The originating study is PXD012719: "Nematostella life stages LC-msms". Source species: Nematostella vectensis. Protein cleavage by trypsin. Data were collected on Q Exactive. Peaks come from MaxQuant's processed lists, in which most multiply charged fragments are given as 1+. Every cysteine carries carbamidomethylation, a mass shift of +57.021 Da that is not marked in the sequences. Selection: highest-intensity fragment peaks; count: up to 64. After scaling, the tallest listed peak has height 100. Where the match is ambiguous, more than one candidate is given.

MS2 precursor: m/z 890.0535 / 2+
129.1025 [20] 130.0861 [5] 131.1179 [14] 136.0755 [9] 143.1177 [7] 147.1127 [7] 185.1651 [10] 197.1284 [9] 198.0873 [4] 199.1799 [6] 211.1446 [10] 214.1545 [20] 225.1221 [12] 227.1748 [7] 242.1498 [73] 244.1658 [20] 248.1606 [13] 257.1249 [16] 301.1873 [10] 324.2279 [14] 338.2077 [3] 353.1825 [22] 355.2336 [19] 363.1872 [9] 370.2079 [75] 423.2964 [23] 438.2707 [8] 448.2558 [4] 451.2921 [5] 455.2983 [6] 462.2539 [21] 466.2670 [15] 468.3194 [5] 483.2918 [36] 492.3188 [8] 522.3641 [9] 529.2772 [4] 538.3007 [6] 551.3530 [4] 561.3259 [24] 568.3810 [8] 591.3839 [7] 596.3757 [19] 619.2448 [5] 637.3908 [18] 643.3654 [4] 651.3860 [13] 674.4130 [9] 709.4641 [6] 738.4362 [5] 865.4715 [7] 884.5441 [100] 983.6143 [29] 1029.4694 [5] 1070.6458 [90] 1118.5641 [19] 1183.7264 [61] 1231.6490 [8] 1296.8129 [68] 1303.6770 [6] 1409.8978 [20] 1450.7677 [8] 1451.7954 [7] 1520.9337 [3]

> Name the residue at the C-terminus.
Lysine, K.

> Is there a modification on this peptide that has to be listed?
No reportable modification.

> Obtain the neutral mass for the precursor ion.
That works out to 1778.092 Da: (m/z − 1.00728) × 2.

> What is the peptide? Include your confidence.
LQQILLSVPLIVVDTK
Confidence: very strong, 99%
Runners-up: nothing close

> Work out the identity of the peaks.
{"y1": 147.1127, "y2": 248.1606, "y3": 363.1872, "y4": 462.2539, "y5": 561.3259, "y6": 674.4130, "y8": 884.5441, "y9": 983.6143, "y10": 1070.6458, "y11": 1183.7264, "y12": 1296.8129, "y13": 1409.8978, "b2": 242.1498, "b3": 370.2079, "b4": 483.2918, "b5": 596.3757, "b6": 709.4641, "y1-H2O": 129.1025, "y1-NH3": 130.0861, "y14-NH3": 1520.9337, "b2-NH3": 225.1221, "b3-NH3": 353.1825, "b4-NH3": 466.2670, "a2": 214.1545, "a4": 455.2983, "a5": 568.3810, "int(VP)": 197.1284, "int(IL-CO)": 199.1799, "int(PL)": 211.1446, "int(IL)": 227.1748, "int(QQ)": 257.1249, "int(PLI)": 324.2279, "int(QIL)": 355.2336, "int(VPLI)": 423.2964, "int(QILL)": 468.3194, "int(PLIVV)": 522.3641, "int(PLIVVD)": 637.3908}

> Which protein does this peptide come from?
Coatomer subunit alpha (NEMVEDRAFT_v1g187173, A7S9A4), residues 1029 to 1044.

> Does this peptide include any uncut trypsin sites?
No site was missed.

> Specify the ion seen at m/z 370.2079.
m/z 370.2079 corresponds to b3, i.e. the first 3 residues (LQQ), charge 1+.